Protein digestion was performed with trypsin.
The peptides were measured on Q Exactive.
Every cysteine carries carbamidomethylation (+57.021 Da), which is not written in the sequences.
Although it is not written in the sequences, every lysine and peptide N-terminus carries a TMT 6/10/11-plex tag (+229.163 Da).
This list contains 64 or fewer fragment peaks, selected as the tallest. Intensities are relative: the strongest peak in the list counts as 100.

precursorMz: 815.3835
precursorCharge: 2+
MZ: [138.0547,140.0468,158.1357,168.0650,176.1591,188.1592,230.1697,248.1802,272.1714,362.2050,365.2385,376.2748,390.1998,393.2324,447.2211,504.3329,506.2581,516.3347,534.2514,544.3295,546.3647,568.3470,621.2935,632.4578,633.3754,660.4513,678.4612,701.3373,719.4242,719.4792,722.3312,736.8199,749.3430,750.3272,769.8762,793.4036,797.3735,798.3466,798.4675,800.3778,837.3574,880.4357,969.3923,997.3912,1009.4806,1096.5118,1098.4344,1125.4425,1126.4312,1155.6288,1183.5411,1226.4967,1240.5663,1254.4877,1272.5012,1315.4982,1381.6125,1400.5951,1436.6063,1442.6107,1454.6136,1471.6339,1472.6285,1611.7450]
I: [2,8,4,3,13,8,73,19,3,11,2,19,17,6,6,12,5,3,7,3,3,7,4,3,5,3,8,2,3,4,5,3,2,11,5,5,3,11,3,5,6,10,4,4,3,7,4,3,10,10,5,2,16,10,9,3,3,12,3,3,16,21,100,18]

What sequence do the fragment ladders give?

Neutral precursor mass: 1628.752 Da, from m/z 815.3835 at charge 2+.

From a start of water plus a proton (19.018), the y ions read from the C-terminal end:
y1 376.2748: +357.2570 = K(+229.16)
y2 504.3329: +128.0581 = Q
y3 633.3754: +129.0425 = E
y4 793.4036: +160.0282 = C(+57.02)
y5 880.4357: +87.0321 = S
y6 1009.4806: +129.0449 = possibly E
y7 1096.5118: +87.0312 = S
y8 1183.5411: +87.0293 = S
y9 1240.5663: +57.0252 = G
Last y -> MH+ (whole peptide): 389.19 = C(+57.02) with the terminal +229.16

The b ions, taken from the N-terminus, build up from a proton (1.007):
b1 390.1998: +389.1925 = C(+57.02) with the terminal +229.16
b2 447.2211: +57.0213 = G
b3 534.2514: +87.0303 = S
b5 750.3272: +216.0758 = tentatively D + T, or E + S, order unknown
b6 837.3574: +87.0302 = S
b7 997.3912: +160.0338 = C(+57.02)
b8 1126.4312: +129.0400 = E
b9 1254.4877: +128.0565 = Q
Last b ion to whole peptide (MH+, less water): 357.26 = K(+229.16)

What the steps support is CGSS[129.0449]SCEQK; they leave the rest open.

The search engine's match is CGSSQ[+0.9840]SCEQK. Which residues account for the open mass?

The gap of 129.0449 is Q[+0.9840], calculated 129.043.
Total: 1628.754 Da calculated, 1628.752 Da from the precursor.

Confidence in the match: firm
Peak annotations: 230.1697 intact tag, 362.2050 a1, 376.2748 y1, 390.1998 b1, 447.2211 b2, 504.3329 y2, 506.2581 a3, 534.2514 b3, 633.3754 y3, 722.3312 a5, 750.3272 b5, 793.4036 y4, 837.3574 b6, 880.4357 y5, 969.3923 a7, 997.3912 b7, 1009.4806 y6, 1096.5118 y7, 1098.4344 a8, 1126.4312 b8, 1183.5411 y8, 1226.4967 a9, 1240.5663 y9, 1254.4877 b9